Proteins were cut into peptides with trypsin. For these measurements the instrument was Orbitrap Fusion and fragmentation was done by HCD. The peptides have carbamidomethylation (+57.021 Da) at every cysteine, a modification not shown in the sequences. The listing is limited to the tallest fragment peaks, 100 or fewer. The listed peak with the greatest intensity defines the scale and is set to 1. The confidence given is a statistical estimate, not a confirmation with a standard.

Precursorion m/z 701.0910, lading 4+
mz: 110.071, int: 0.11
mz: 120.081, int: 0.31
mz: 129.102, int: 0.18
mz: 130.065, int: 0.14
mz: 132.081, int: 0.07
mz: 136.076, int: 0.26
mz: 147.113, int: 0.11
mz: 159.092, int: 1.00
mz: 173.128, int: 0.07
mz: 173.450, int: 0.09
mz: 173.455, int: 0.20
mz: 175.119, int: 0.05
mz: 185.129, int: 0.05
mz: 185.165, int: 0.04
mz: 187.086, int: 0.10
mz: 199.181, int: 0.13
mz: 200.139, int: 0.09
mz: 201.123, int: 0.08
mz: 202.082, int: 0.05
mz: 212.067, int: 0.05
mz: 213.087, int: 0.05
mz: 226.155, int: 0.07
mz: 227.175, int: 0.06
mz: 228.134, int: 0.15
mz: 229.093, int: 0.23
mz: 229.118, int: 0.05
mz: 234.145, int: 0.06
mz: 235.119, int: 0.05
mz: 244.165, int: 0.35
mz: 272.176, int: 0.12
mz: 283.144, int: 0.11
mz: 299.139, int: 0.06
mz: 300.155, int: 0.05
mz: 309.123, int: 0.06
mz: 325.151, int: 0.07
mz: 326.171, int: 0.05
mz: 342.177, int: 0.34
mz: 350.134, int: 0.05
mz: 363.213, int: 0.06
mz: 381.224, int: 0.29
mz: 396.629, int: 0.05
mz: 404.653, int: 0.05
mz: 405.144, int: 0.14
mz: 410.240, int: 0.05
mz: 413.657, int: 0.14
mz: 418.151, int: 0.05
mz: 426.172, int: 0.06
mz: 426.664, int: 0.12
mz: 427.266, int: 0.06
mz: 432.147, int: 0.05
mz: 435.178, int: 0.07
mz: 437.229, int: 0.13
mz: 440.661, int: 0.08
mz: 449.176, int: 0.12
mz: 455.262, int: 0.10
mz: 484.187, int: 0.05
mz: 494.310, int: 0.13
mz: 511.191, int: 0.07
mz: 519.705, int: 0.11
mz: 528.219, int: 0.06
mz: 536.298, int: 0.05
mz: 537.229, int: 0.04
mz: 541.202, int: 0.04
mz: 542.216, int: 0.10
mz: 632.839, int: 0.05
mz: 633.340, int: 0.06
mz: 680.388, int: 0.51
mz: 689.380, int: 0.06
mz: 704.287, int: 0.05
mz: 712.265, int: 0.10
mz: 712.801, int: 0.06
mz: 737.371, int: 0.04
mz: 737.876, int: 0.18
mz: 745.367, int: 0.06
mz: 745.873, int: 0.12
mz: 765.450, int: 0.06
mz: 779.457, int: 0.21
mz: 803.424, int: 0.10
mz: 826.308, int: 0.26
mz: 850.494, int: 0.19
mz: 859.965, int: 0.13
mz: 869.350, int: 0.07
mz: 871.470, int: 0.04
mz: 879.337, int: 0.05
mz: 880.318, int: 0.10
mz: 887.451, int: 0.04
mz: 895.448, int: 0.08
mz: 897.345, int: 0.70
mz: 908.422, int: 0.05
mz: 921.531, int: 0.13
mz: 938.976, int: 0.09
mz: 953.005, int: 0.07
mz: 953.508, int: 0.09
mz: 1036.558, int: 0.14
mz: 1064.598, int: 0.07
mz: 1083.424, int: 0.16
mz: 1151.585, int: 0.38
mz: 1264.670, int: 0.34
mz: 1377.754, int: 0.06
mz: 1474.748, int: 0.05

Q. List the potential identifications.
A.
- SNSHN[+0.9840]GNNAWLNNLLDDAAVWIHPK 0.95

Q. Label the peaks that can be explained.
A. y1 (147.113); y2 (244.165); y3 (381.224); y4 (494.310); y5 (680.388); y6 (779.457); y7 (850.494); y8 (921.531); y9 (1036.558); y10 (1151.585); y11 (1264.670); y11(2+) (632.839); y12 (1377.754); y12(2+) (689.380); y14(2+) (803.424); y15(2+) (859.965); y16(2+) (953.005); b2 (202.082); b4 (426.172); b5 (541.202); b7 (712.265); b8 (826.308); b8(2+) (413.657); b9 (897.345); b9(2+) (449.176); b10 (1083.424); b10(2+) (542.216); b13(2+) (712.801); y1-H2O (129.102); y2-H2O (226.155); y3-H2O (363.213); b8-H2O(2+) (404.653); b8-NH3(2+) (405.144); b9-H2O (879.337); b9-NH3 (880.318); b9-NH3(2+) (440.661); b13-NH3(2+) (704.287); a9 (869.350); internal-LL-CO (199.181); internal-LN-CO (200.139); internal-LD-CO (201.123); internal-LL (227.175); internal-LN (228.134); internal-NN (229.093); internal-LD (229.118); internal-HP (235.119); internal-LNN (342.177); internal-WIH (437.229); internal-LNNL (455.262); internal-VWIH (536.298); Imm-H (110.071); Imm-W (159.092); y11(2+) iso1 (633.340); y16(2+) iso1 (953.508)

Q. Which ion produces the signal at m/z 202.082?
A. The m/z 202.082 peak is b2, meaning the first 2 residues (SN), charge 1+.

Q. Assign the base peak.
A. At m/z 159.092 the ion is Imm-W, which denotes the immonium ion of tryptophan.

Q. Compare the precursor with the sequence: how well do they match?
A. A theoretical m/z of 701.0902 puts the error at +1.1 ppm.

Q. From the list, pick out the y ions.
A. y1, y2, y3, y4, y5, y6, y7, y8, y9, y10, y11, y12, y14, y15 and y16.